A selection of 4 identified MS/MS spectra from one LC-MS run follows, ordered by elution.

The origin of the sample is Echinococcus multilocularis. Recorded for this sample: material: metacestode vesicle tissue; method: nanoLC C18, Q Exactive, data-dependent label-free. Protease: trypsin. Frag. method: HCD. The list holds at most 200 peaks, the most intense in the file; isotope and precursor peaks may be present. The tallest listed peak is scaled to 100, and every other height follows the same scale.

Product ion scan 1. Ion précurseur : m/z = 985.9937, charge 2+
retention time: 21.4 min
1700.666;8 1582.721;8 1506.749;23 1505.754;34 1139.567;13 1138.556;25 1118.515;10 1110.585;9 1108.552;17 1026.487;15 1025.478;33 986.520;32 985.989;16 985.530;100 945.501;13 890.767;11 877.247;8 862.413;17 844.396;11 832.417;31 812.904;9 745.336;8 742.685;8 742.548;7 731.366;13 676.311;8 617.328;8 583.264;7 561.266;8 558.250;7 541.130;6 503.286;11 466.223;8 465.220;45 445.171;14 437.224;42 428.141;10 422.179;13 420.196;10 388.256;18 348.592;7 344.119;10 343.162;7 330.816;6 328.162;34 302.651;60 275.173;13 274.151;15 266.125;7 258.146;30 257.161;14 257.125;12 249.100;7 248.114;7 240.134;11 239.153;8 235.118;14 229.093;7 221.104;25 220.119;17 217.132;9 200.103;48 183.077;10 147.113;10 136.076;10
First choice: AQQHPNSVYITNNDLQK isolated at M+1 (high, 99%)
What each peak is:
  147.113 y_1
  275.173 y_2
  388.256 y_3
  503.286 y_4
  617.328 y_5
  731.366 y_6
  832.417 y_7
  945.501 y_8
  1108.552 y_9
  1505.754 y_13
  200.103 b_2
  328.162 b_3
  465.220 b_4
  676.311 b_6
  862.413 b_8
  1025.478 b_9
  1138.556 b_10
  1582.721 b_14
  257.161 y_2-H2O
  258.146 y_2-NH3
  812.904 y_14-H2O²⁺
  183.077 b_2-NH3
  745.336 b_7-H2O
  844.396 b_8-H2O
  561.266 b_10-NH3²⁺
  437.224 a_4
  229.093 internal NN
  235.118 internal HP
  257.125 internal QQ
  266.125 internal QH
  343.162 internal NDL
  344.119 internal NND
  445.171 internal TNND
  136.076 Imm-Y
  466.223 b_4 13C
  1026.487 b_9 13C
  1139.567 b_10 13C
  1506.749 y_13 13C

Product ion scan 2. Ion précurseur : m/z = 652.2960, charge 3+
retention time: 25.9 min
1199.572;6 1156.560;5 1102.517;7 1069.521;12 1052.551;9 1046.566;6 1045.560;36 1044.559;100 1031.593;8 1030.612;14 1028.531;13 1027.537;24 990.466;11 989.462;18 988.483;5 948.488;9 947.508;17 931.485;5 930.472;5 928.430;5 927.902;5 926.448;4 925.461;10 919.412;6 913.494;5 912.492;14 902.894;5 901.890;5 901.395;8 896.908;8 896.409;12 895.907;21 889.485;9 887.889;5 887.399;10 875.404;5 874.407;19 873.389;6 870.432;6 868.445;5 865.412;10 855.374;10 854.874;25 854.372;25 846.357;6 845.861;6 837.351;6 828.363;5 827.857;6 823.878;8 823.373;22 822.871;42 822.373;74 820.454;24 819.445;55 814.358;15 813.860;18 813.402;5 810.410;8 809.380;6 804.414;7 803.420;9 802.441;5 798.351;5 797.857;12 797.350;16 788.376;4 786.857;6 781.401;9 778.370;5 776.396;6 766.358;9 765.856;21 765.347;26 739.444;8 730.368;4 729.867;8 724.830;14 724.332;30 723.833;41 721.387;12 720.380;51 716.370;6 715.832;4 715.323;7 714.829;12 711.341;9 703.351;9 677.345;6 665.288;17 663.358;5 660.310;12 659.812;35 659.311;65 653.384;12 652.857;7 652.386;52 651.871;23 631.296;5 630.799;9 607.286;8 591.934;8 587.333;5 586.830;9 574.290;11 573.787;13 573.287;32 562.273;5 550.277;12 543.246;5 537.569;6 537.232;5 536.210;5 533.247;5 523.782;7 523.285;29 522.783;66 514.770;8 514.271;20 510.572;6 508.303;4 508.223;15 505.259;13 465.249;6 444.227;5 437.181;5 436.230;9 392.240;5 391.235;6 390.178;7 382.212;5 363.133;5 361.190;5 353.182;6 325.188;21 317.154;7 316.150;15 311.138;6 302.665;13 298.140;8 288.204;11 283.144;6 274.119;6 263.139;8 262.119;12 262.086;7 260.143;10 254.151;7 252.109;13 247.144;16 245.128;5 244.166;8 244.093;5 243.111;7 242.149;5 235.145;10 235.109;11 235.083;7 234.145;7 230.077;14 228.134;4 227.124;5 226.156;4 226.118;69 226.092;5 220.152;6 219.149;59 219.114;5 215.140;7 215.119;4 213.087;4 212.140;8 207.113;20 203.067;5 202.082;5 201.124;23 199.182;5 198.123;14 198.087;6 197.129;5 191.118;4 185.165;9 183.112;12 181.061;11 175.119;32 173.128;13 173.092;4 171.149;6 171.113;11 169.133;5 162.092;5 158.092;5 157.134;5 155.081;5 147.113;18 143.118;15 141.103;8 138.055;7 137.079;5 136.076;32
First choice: VFNM[Oxidation]EGDRPNIC[Carbamidomethyl]GC[Carbamidomethyl]LR isolated at M+1 (high, 99%)
What each peak is:
  175.119 y_1
  288.204 y_2
  505.259 y_4
  665.288 y_5
  778.370 y_6
  989.462 y_8
  573.287 y_9²⁺
  630.799 y_10²⁺
  659.311 y_11²⁺
  723.833 y_12²⁺
  797.350 y_13²⁺
  854.372 y_14²⁺
  927.902 y_15²⁺
  247.144 b_2
  361.190 b_3
  508.223 b_4
  158.092 y_1-NH3
  714.829 y_12-H2O²⁺
  765.347 y_13-CH4SO²⁺
  822.373 y_14-CH4SO²⁺
  845.861 y_14-NH3²⁺
  895.907 y_15-CH4SO²⁺
  444.227 b_4-CH4SO
  219.149 a_2
  325.188 internal PNI
  220.152 a_2 13C
  573.787 y_9²⁺ 13C
  574.290 y_9²⁺ 13C2
  631.296 y_10²⁺ 13C
  659.812 y_11²⁺ 13C
  660.310 y_11²⁺ 13C2
  724.332 y_12²⁺ 13C
  724.830 y_12²⁺ 13C2
  765.856 y_13-CH4SO²⁺ 13C
  766.358 y_13-CH4SO²⁺ 13C2
  797.857 y_13²⁺ 13C
  822.871 y_14-CH4SO²⁺ 13C
  823.373 y_14-CH4SO²⁺ 13C2
  823.878 y_14-CH4SO²⁺ 13C3
  846.357 y_14-NH3²⁺ 13C
  854.874 y_14²⁺ 13C
  855.374 y_14²⁺ 13C2
  896.409 y_15-CH4SO²⁺ 13C
  896.908 y_15-CH4SO²⁺ 13C2
  990.466 y_8 13C

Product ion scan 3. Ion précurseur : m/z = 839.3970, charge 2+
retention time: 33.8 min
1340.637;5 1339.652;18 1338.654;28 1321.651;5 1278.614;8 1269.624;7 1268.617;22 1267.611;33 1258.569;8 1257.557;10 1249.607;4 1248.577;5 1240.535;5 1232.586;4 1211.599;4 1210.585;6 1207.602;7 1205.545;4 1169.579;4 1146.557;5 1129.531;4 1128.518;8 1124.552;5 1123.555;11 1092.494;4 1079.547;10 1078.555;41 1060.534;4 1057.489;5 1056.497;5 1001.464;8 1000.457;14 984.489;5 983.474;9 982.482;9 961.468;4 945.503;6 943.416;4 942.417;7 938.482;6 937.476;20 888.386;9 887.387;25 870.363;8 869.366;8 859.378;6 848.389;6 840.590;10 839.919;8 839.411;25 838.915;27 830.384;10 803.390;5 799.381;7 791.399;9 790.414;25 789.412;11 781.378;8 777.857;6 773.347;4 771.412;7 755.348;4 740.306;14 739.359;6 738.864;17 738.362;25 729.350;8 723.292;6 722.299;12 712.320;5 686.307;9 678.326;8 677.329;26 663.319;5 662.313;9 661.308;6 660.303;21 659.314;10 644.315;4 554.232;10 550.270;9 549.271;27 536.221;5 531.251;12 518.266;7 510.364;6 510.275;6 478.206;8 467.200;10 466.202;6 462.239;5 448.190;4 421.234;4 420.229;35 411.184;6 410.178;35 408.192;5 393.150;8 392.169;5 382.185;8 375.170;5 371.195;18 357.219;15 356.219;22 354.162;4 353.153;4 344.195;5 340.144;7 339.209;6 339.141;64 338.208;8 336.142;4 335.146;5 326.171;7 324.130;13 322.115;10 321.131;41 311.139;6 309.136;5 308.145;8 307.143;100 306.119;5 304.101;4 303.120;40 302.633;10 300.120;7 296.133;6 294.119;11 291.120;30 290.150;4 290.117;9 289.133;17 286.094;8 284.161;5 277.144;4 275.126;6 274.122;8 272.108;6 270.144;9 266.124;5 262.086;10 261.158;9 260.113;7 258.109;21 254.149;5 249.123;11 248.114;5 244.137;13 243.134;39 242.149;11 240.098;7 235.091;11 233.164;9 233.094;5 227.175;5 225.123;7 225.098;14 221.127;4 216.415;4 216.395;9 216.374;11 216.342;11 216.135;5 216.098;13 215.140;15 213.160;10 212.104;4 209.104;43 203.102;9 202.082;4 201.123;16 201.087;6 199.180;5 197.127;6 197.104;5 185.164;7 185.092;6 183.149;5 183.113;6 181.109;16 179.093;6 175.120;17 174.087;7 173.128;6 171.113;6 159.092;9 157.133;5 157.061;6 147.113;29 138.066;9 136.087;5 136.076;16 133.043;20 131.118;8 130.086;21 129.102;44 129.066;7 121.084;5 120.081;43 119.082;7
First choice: NSHAGSWFIQELC[Carbamidomethyl]K isolated at M+1 (high, 99%)
What each peak is:
  147.113 y_1
  307.143 y_2
  420.229 y_3
  549.271 y_4
  677.329 y_5
  790.414 y_6
  937.476 y_7
  1123.555 y_8
  1210.585 y_9
  1267.611 y_10
  1338.654 y_11
  738.362 y_12²⁺
  202.082 b_2
  339.141 b_3
  410.178 b_4
  467.200 b_5
  554.232 b_6
  740.306 b_7
  887.387 b_8
  1000.457 b_9
  1128.518 b_10
  1257.557 b_11
  129.102 y_1-H2O
  130.086 y_1-NH3
  289.133 y_2-H2O
  290.117 y_2-NH3
  531.251 y_4-H2O
  659.314 y_5-H2O
  660.303 y_5-NH3
  1249.607 y_10-H2O
  729.350 y_12-H2O²⁺
  321.131 b_3-H2O
  322.115 b_3-NH3
  392.169 b_4-H2O
  393.150 b_4-NH3
  536.221 b_6-H2O
  722.299 b_7-H2O
  723.292 b_7-NH3
  869.366 b_8-H2O
  1240.535 b_11-NH3
  174.087 a_2
  382.185 a_4
  712.320 a_7
  830.384 p-NH3²⁺
  129.066 internal AG
  181.109 internal HA-CO
  197.104 internal SH-CO
  209.104 internal HA
  215.140 internal EL-CO
  216.098 internal AGS
  225.098 internal SH
  225.123 internal EL-H2O
  233.164 internal FI-CO
  240.098 internal QE-H2O
  242.149 internal IQ
  243.134 internal EL
  258.109 internal QE
  261.158 internal FI
  266.124 internal HAG
  274.122 internal LC[Carbamidomethyl]
  296.133 internal SHA
  371.195 internal IQE
  478.206 internal GSWF
  120.081 Imm-F
  133.043 Imm-C(cam)
  159.092 Imm-W
  121.084 Imm-F 13C
  244.137 internal EL 13C
  308.145 y_2 13C
  340.144 b_3 13C
  411.184 b_4 13C
  421.234 y_3 13C
  550.270 y_4 13C
  661.308 y_5-NH3 13C
  678.326 y_5 13C
  738.864 y_12²⁺ 13C
  739.359 y_12²⁺ 13C2
  870.363 b_8-H2O 13C
  888.386 b_8 13C
  938.482 y_7 13C
  1001.464 b_9 13C
  1124.552 y_8 13C
  1258.569 b_11 13C
  1268.617 y_10 13C
  1269.624 y_10 13C2
  1339.652 y_11 13C

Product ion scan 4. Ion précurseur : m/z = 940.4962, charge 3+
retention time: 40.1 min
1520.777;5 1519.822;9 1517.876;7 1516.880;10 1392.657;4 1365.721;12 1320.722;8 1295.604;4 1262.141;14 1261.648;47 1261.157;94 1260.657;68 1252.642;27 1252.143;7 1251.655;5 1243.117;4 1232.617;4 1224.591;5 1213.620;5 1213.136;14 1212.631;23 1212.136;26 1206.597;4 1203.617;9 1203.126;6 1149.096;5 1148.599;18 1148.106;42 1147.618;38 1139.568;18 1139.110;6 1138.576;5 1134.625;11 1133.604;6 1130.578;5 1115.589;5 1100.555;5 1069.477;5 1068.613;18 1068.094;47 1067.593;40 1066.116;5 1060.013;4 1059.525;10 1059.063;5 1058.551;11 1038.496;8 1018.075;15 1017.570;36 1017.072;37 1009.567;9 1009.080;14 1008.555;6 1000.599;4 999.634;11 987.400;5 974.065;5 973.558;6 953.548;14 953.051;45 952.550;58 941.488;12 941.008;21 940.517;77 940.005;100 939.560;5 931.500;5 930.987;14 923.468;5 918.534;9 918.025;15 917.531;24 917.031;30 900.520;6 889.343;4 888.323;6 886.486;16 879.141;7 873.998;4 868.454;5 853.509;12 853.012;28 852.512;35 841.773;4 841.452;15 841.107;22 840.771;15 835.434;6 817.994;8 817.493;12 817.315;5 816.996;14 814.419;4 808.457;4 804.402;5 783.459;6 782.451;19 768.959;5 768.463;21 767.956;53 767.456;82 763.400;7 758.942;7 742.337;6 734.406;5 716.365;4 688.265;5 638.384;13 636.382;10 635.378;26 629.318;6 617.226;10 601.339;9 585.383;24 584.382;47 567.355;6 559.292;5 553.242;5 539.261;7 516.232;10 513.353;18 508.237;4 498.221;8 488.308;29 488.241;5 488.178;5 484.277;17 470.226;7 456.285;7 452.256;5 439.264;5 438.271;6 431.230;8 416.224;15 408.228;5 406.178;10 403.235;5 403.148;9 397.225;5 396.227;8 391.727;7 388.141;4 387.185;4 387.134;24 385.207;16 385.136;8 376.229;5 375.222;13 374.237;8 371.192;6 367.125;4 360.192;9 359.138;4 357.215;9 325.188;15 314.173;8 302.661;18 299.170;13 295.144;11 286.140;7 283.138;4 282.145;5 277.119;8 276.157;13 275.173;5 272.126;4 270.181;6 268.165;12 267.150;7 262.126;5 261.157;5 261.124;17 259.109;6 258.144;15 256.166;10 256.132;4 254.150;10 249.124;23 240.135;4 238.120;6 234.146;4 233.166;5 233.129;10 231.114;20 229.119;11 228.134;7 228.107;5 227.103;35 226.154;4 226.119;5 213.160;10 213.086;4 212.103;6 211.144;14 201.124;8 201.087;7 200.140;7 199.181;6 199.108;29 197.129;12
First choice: ANLPEC[Carbamidomethyl]TEAEAVPGHSRPFLLQLLR isolated at M+1 (fairly high, 90%)
What each peak is:
  999.634 y_8
  767.456 y_13²⁺
  816.996 y_14²⁺
  852.512 y_15²⁺
  917.031 y_16²⁺
  952.550 y_17²⁺
  1017.072 y_18²⁺
  1067.593 y_19²⁺
  1147.618 y_20²⁺
  1212.136 y_21²⁺
  1260.657 y_22²⁺
  840.771 y_22³⁺
  299.170 b_3
  396.227 b_4
  1516.880 y_13-NH3
  758.942 y_13-NH3²⁺
  1008.555 y_18-NH3²⁺
  1139.110 y_20-NH3²⁺
  1203.126 y_21-H2O²⁺
  1251.655 y_22-H2O²⁺
  1365.721 y_24-NH3²⁺
  282.145 b_3-NH3
  508.237 b_5-NH3
  254.150 internal VPG
  268.165 internal AVP
  272.126 internal AEA
  325.188 internal NLP
  371.192 internal AEAV
  387.134 internal PEC[Carbamidomethyl]
  617.226 internal PEC[Carbamidomethyl]TE
  688.265 internal PEC[Carbamidomethyl]TEA
  388.141 internal PEC[Carbamidomethyl] 13C
  767.956 y_13²⁺ 13C
  768.463 y_13²⁺ 13C2
  768.959 y_13²⁺ 13C3
  817.493 y_14²⁺ 13C
  817.994 y_14²⁺ 13C2
  841.107 y_22³⁺ 13C
  853.012 y_15²⁺ 13C
  853.509 y_15²⁺ 13C2
  917.531 y_16²⁺ 13C
  918.025 y_16²⁺ 13C2
  918.534 y_16²⁺ 13C3
  953.051 y_17²⁺ 13C
  953.548 y_17²⁺ 13C2
  1017.570 y_18²⁺ 13C
  1018.075 y_18²⁺ 13C2
  1068.094 y_19²⁺ 13C
  1203.617 y_21-H2O²⁺ 13C
  1212.631 y_21²⁺ 13C
  1213.136 y_21²⁺ 13C2
  1261.157 y_22²⁺ 13C
  1261.648 y_22²⁺ 13C2
  1262.141 y_22²⁺ 13C3
  1517.876 y_13-NH3 13C